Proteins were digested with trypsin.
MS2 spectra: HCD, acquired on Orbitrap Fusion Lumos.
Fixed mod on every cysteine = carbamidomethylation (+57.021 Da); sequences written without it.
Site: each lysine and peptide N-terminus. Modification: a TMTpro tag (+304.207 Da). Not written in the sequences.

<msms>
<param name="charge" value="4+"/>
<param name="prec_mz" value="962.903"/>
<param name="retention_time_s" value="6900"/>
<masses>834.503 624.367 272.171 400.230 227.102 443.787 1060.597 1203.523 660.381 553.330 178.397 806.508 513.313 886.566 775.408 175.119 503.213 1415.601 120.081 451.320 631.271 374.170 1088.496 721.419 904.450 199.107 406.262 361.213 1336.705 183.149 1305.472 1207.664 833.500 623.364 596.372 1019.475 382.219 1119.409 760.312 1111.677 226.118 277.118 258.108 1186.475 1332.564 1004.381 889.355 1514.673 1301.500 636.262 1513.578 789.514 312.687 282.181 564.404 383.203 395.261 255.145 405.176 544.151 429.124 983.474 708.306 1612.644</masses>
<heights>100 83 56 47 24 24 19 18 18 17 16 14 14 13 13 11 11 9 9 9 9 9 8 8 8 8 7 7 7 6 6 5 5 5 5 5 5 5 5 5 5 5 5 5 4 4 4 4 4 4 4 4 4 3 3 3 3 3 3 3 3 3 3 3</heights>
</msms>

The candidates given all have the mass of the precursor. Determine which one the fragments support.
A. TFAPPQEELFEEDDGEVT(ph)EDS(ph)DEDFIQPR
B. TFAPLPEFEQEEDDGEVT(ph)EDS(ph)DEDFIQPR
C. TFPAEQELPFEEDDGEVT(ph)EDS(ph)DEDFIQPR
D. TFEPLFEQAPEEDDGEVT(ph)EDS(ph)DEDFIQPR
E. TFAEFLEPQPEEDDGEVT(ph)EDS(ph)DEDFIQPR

B, that is, TFAPLPEFEQEEDDGEVT(ph)EDS(ph)DEDFIQPR.

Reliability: very high, 99%
Marked peaks: 120.081 [imm(F)], 175.119 [y1], 199.107 [internal PE-CO], 226.118 [internal QP], 227.102 [internal PE], 255.145 [y2-NH3], 258.108 [internal EQ], 272.171 [y2], 277.118 [internal EF], 282.181 [internal APL], 374.170 [internal PEF], 382.219 [y3-H2O], 383.203 [y3-NH3], 400.230 [y3], 405.176 [internal FEQ], 406.262 [b1], 503.213 [internal PEFE], 513.313 [y4], 553.330 [b2], 596.372 [a3], 624.367 [b3], 631.271 [internal PEFEQ], 660.381 [y5], 721.419 [b4], 760.312 [internal PEFEQE], 775.408 [y6], 806.508 [a5], 834.503 [b5], 904.450 [y7], 1019.475 [y8], 1060.597 [b7], 1088.496 [y9-H3PO4], 1186.475 [y9], 1203.523 [y10-H3PO4], 1207.664 [b8], 1301.500 [y10], 1332.564 [y11-H3PO4], 1336.705 [b9], 1513.578 [y12-H3PO4], 1612.644 [y13-H3PO4]